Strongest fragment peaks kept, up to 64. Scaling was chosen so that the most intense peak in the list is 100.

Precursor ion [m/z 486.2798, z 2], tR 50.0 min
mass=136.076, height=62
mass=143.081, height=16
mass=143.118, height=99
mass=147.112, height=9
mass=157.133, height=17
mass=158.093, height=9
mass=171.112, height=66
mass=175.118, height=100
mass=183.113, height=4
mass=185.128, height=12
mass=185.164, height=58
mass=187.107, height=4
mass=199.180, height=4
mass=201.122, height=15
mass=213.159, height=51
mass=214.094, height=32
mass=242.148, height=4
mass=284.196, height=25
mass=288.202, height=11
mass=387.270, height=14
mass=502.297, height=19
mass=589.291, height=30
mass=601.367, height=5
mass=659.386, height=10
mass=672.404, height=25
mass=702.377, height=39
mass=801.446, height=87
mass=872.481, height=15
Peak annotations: y1 +R 175.118, y2 +L 288.202, y3 +V 387.270, y4 +N(+0.98) 502.297, y5 +V 601.367, y6 +A 672.404, y7 +E 801.446, b2 +AV 171.112, y1-NH3 158.093, a2 143.118, internal VL-CO 185.164, internal VL 213.159
Interpretation: AVEAVN(+0.98)VLR (secure, 98%)
Modifications: deamidation on N6
Theoretical neutral mass: 970.5447 Da
Precursor mass error: +0.3 ppm
Bond coverage: 7 of 8
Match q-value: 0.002

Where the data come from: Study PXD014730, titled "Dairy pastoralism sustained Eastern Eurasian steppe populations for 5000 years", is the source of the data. Sample conditions: organism: Homo sapiens (ancient); material: dental calculus; extract: demineralized, SP3 protein extraction. Cleavage enzyme: trypsin. MS instrument: Q Exactive.